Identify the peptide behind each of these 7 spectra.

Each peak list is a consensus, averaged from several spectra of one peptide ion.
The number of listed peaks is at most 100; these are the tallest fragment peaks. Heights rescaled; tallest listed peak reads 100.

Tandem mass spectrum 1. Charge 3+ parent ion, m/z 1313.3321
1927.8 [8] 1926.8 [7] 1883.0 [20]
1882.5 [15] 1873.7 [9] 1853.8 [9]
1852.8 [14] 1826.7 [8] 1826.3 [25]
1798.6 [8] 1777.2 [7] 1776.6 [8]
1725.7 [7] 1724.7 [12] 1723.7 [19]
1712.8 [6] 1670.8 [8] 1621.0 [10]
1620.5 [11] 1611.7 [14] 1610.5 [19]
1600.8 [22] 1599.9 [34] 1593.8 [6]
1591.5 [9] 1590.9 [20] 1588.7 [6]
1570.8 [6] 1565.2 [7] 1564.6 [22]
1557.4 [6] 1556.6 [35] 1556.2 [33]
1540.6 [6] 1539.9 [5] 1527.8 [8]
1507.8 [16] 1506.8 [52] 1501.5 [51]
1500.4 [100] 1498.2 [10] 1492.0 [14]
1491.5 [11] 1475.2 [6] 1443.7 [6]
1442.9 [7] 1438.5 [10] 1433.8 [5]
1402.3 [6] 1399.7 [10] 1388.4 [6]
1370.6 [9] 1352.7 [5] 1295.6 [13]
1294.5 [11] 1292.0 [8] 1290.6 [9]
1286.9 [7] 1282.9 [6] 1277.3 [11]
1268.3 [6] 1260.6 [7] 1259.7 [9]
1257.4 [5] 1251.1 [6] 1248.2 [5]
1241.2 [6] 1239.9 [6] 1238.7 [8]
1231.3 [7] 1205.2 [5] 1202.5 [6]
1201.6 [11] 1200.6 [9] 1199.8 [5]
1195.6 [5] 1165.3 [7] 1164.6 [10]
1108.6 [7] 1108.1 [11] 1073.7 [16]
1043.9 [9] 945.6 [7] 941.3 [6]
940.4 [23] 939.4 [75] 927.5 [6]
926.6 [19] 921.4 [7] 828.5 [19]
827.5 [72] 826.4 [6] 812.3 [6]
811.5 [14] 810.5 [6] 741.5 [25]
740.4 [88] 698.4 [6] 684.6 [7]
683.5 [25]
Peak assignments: {"y6": 683.5, "y7 +G": 740.4, "y8 +S": 827.5, "y9 +V": 926.6, "y10 +F": 1073.7, "y11 +Q": 1201.6, "y18^2": 1043.9, "y19^2 +E": 1108.1, "y20^2 +L": 1164.6, "y21^2 +A": 1200.6, "y27^2": 1500.4, "y28^2 +Q": 1564.6, "y29^2 +L": 1621.0, "b7": 698.4, "b8 +L": 811.5, "b9 +Q": 939.4, "b12 +PSD": 1238.7, "b15 +EAT": 1539.9, "b17 +AL": 1723.7, "b18 +E": 1852.8, "b23^2": 1248.2, "b27^2": 1506.8, "b28^2 +V": 1556.6, "b29^2 +S": 1599.9, "b33^2": 1776.6, "b34^2 +V": 1826.3, "b35^2 +I": 1882.5, "y8-17": 810.5, "y23-18^2": 1277.3, "y27-18^2": 1491.5, "b16-17": 1593.8, "b29-18^2": 1590.9, "b35-18^2": 1873.7, "y6 M+1": 684.6, "y7 M+1": 741.5, "y8 M+1": 828.5, "y9 M+1": 927.5, "b9 M+1": 940.4, "y11 M+1": 1202.5, "b17 M+1": 1724.7, "b18 M+1": 1853.8}
Ranked matches:
  IGLADEVLQPSDEATALEQAQEWLEQFVSGPAQVIR (strong)
Formula: C174H273N45O59
Protein: Ethylmalonyl-CoA decarboxylase (Echdc1, Q6AYG5)

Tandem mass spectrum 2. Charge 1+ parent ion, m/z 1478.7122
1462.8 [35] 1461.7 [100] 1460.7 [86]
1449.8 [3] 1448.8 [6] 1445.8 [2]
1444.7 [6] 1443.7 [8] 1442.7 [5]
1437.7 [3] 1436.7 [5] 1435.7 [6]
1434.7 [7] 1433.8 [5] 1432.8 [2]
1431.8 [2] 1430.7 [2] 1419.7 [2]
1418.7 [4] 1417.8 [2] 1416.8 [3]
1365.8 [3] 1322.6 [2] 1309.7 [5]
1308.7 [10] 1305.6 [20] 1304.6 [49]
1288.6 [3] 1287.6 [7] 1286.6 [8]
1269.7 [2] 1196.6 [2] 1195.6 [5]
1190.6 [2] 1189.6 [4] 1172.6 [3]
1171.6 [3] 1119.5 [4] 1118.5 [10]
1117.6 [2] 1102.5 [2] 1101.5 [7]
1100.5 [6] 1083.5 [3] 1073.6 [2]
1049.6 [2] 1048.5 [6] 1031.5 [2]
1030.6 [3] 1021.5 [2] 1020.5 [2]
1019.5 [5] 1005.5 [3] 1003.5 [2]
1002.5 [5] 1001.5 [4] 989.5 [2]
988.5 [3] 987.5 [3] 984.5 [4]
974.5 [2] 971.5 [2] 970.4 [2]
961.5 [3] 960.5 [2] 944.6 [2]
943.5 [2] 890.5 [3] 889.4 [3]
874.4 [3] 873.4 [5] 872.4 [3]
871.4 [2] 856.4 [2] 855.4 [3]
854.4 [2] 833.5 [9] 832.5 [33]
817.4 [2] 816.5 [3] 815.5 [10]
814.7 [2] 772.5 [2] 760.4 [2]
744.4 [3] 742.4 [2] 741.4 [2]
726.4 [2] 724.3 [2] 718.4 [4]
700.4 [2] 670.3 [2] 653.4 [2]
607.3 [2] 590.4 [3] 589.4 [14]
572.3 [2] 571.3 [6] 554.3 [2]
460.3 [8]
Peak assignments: {"y4": 460.3, "y5 +E": 589.4, "y7 +NE": 832.5, "y11": 1308.7, "b10": 1118.5, "b12 +AD": 1304.6, "y7-17": 815.5, "p-18": 1460.7, "p-17": 1461.7, "y5 M+1": 590.4, "y7-17 M+1": 816.5, "y7 M+1": 833.5, "b10 M+1": 1119.5, "b12 M+1": 1305.6, "y11 M+1": 1309.7}
Ranked matches:
  IGIFSENEEVADR (very strong)
Formula: C63H99N17O24
Protein: Sarcoplasmic/endoplasmic reticulum calcium ATPase 1 (Atp2a1, Q64578)

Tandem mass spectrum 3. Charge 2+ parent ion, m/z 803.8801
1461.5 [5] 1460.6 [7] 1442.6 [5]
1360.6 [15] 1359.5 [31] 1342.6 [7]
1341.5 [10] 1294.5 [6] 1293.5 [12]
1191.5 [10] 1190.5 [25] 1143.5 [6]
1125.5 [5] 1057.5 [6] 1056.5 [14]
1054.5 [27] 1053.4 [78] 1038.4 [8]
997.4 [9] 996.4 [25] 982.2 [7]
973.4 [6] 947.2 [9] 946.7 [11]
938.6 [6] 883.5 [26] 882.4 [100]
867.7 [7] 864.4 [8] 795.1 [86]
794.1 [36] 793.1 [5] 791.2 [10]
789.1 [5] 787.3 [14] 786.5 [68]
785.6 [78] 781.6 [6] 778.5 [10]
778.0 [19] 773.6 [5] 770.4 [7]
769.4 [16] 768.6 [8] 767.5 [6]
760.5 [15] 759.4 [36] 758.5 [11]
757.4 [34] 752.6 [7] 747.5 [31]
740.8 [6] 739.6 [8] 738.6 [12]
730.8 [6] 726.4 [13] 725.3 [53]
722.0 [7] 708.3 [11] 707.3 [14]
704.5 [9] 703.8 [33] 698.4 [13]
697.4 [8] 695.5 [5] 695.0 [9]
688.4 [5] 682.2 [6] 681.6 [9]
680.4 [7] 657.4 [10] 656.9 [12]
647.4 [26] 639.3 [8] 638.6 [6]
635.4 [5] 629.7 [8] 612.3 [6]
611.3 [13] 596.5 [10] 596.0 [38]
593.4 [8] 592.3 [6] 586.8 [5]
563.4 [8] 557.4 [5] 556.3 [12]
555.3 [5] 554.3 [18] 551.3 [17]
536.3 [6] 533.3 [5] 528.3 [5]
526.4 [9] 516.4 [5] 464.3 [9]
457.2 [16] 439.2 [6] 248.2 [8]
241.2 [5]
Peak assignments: {"y2 +TK": 248.2, "y4 +SE": 464.3, "y5 +S": 551.3, "y6 +F": 698.4, "y8 +PS": 882.4, "y9 +N": 996.4, "y10 +G": 1053.4, "y11 +H": 1190.5, "y11^2": 596.0, "y12 +C": 1293.5, "y12^2": 647.4, "y13^2 +L": 703.8, "y14^2 +S": 747.5, "b5": 554.3, "b6 +G": 611.3, "b7 +N": 725.3, "b10 +PSF": 1056.5, "b11 +S": 1143.5, "b13 +SE": 1359.5, "b14 +T": 1460.6, "y5-18": 533.3, "y8-18": 864.4, "b5-18": 536.3, "b6-18": 593.4, "b7-18": 707.3, "b10-18": 1038.4, "b11-18": 1125.5, "b13-18": 1341.5, "b14-18": 1442.6, "a7": 697.4, "p-18^2": 795.1, "b5 M+1": 555.3, "b6 M+1": 612.3, "b7 M+1": 726.4, "y8 M+1": 883.5, "y9 M+1": 997.4, "y10 M+1": 1054.5, "b10 M+1": 1057.5, "y11 M+1": 1191.5, "y12 M+1": 1294.5, "b13 M+1": 1360.6, "b14 M+1": 1461.5}
Ranked matches:
  ISLCHGNPSFSSETK (very strong)
Formula: C68H107N19O24S
Protein: Murinoglobulin-1 (Mug1, Q03626)

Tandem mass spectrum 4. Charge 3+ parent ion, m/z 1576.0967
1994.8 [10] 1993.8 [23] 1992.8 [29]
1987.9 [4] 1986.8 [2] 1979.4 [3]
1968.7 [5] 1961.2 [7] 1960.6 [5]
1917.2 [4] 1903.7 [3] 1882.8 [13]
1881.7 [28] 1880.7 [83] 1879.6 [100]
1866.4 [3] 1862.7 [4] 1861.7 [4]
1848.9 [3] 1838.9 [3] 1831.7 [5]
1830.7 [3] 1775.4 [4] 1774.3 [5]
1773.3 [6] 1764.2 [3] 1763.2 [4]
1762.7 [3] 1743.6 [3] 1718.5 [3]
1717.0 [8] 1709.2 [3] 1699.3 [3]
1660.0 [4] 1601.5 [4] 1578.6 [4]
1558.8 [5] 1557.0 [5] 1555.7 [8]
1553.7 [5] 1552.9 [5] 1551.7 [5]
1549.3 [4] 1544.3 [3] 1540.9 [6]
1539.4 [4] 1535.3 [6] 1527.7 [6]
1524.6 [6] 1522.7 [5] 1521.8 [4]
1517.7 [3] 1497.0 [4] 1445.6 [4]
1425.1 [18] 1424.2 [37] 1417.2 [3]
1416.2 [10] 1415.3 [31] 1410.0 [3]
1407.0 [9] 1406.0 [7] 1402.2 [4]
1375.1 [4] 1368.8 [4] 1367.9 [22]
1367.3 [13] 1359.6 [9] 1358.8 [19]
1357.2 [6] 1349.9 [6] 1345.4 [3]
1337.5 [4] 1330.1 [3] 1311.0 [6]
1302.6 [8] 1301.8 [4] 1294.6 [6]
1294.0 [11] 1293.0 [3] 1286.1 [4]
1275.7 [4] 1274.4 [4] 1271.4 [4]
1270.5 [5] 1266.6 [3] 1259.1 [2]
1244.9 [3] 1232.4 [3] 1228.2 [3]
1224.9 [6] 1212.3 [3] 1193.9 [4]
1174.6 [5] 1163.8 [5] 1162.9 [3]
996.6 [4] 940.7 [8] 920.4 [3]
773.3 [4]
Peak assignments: {"y7": 773.3, "y8 +F": 920.4, "y16": 1879.6, "y17 +L": 1992.8, "y31^2": 1773.3, "y32^2 +W": 1866.4, "b25^2": 1367.9, "b26^2 +L": 1424.2, "y16-18": 1861.7, "b26-18^2": 1415.3, "b25-18^2 or y36-18^3": 1358.8, "y30^2 or b31^2": 1717.0, "y16 M+1": 1880.7, "y17 M+1": 1993.8}
Ranked matches:
  LYDGVSATSTWLDDVEEHLFVATALLPEETETC(+57.02)LFNQEALAK (strong)
Formula: C211H321N49O72S

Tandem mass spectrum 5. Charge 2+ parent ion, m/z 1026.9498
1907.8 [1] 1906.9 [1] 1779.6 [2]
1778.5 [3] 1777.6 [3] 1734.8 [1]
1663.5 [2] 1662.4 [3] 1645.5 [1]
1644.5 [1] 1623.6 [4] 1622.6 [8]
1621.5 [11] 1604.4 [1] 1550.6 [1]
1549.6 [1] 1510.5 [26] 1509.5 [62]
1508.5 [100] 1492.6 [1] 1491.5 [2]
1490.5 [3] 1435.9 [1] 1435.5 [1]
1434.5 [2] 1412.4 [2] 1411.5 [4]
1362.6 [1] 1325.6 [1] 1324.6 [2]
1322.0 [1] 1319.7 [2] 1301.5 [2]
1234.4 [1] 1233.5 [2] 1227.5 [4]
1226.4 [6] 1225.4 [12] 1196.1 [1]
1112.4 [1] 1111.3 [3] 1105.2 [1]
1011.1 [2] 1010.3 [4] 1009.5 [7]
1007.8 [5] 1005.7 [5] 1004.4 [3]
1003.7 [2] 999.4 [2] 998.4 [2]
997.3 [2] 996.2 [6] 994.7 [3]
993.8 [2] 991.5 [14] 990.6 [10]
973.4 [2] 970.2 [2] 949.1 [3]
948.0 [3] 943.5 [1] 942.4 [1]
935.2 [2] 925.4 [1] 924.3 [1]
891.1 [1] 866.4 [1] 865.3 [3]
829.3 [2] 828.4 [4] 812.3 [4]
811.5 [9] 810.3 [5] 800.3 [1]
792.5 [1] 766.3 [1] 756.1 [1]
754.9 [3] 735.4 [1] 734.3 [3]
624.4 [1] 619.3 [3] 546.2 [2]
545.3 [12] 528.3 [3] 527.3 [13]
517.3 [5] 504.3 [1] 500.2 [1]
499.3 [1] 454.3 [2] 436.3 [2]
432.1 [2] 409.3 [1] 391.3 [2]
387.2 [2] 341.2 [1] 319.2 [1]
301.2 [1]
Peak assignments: {"y5": 619.3, "y6 +D": 734.3, "y7 +M": 865.3, "y8 +M": 996.2, "y9 +D": 1111.3, "y10 +N": 1225.4, "y11 +V": 1324.6, "y12 +S": 1411.5, "y13 +P": 1508.5, "y13^2": 754.9, "y14 +L": 1621.5, "y14^2": 811.5, "y16^2 +C(+57.02)I": 948.0, "b4": 432.1, "b5 +L": 545.3, "b8 +PSV": 828.4, "b9 +N": 942.4, "b16": 1777.6, "y13-18": 1490.5, "b5-18": 527.3, "b8-18": 810.3, "a5": 517.3, "b5-18 M+1": 528.3, "b5 M+1": 546.2, "y6 M+1": 735.4, "b8 M+1": 829.3, "y7 M+1": 866.4, "y8 M+1": 997.3, "y9 M+1": 1112.4, "y10 M+1": 1226.4, "y11 M+1": 1325.6, "y12 M+1": 1412.4, "y13 M+1": 1509.5, "y14 M+1": 1622.6, "b16 M+1": 1778.5}
Ranked matches:
  GTC(+57.02)ILPSVNDMMDDIDEK (very strong)
Formula: C83H137N21O33S3
Protein: Flavin-containing monooxygenase 3 (Fmo3, Q9EQ76)

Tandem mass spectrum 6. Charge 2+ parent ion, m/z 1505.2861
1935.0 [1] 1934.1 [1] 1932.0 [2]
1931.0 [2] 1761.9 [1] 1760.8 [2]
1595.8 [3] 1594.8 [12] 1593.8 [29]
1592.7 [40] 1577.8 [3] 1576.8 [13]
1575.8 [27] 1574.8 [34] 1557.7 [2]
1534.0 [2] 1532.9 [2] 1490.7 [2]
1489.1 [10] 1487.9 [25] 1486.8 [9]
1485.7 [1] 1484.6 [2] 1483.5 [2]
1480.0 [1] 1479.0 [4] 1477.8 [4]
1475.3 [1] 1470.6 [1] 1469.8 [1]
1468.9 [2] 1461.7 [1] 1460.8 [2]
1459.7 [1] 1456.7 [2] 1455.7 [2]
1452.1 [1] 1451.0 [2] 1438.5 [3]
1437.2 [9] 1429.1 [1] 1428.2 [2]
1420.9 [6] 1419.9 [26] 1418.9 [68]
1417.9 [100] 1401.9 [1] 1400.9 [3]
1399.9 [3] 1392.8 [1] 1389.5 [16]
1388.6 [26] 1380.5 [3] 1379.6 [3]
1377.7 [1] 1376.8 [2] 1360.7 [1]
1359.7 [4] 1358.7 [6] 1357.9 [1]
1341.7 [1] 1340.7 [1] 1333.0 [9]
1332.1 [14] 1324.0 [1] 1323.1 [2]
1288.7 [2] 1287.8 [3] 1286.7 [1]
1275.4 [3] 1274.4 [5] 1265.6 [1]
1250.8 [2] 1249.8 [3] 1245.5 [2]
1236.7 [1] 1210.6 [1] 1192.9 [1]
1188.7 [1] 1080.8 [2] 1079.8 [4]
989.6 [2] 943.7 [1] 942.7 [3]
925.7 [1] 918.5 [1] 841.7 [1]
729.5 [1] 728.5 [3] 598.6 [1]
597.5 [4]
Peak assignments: {"y5": 597.5, "y6 +M": 728.5, "y8 +TL": 942.7, "y9 +H": 1079.8, "y11 +GL": 1249.8, "y13 +PA": 1417.9, "y14 +D": 1532.9, "y23^2": 1274.4, "y24^2 +D": 1332.1, "y25^2 +L": 1388.6, "y26^2 +P": 1437.2, "b13": 1477.8, "b14 +D": 1592.7, "y13-18": 1399.9, "b13-17": 1460.8, "b14-18": 1574.8, "y5 M+1": 598.6, "y6 M+1": 729.5, "y8 M+1": 943.7, "y9 M+1": 1080.8, "y11 M+1": 1250.8, "y13 M+1": 1418.9, "b13-17 M+1": 1461.7, "b13 M+1": 1479.0, "y14 M+1": 1534.0, "b14 M+1": 1593.8}
Ranked matches:
  HPLDEVNLASC(+57.02)QLDPAGLHTLMPVLLR (very strong)
Formula: C132H217N37O39S2
Protein: NLR family member X1 (Nlrx1, Q5FVQ8)

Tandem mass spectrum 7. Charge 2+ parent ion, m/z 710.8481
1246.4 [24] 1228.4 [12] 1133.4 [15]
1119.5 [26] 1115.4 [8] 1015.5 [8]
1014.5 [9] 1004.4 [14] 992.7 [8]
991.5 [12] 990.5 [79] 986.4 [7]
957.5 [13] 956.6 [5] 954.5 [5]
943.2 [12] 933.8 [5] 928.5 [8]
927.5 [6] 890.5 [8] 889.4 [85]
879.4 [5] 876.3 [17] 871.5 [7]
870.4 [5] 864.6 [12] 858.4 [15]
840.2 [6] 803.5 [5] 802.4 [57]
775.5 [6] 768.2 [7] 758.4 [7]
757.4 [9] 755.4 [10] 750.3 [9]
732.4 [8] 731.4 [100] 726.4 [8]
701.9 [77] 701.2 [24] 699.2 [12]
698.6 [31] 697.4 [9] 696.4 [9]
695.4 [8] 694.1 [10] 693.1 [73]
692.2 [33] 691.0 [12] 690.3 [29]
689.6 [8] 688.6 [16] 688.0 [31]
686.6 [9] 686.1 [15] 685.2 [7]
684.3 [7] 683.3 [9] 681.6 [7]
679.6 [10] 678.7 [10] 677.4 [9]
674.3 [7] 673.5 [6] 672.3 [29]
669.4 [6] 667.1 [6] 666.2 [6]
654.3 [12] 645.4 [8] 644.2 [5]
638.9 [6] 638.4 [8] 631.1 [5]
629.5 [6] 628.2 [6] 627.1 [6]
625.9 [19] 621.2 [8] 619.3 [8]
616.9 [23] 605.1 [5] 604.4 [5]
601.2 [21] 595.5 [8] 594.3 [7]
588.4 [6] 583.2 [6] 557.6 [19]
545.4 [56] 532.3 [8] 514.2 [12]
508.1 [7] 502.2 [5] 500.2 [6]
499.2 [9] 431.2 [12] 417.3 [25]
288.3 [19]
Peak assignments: {"y2 +IR": 288.3, "y3 +E": 417.3, "y4 +Q": 545.4, "y5 +W": 731.4, "y6 +A": 802.4, "y7 +S": 889.4, "y8 +T": 990.5, "y9 +E": 1119.5, "y10^2 +M": 625.9, "y11^2 +G": 654.3, "b4": 431.2, "b5 +T": 532.3, "b6 +S": 619.3, "b7 +A": 690.3, "b8 +W": 876.3, "b9 +Q": 1004.4, "b10 +E": 1133.4, "y7-18": 871.5, "b5-18": 514.2, "b6-18": 601.2, "b7-18": 672.3, "b8-18": 858.4, "b9-18": 986.4, "b10-18": 1115.4, "p-18^2": 701.9, "y5 M+1": 732.4, "y6 M+1": 803.5, "y7 M+1": 890.5, "y8 M+1": 991.5}
Ranked matches:
  LGMETSAWQEIR (very strong)
Formula: C61H97N17O20S

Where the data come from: The biological material was derived from Rattus norvegicus. The technique used to fragment the peptides was CID. Fragment tolerance: 0.5 m/z.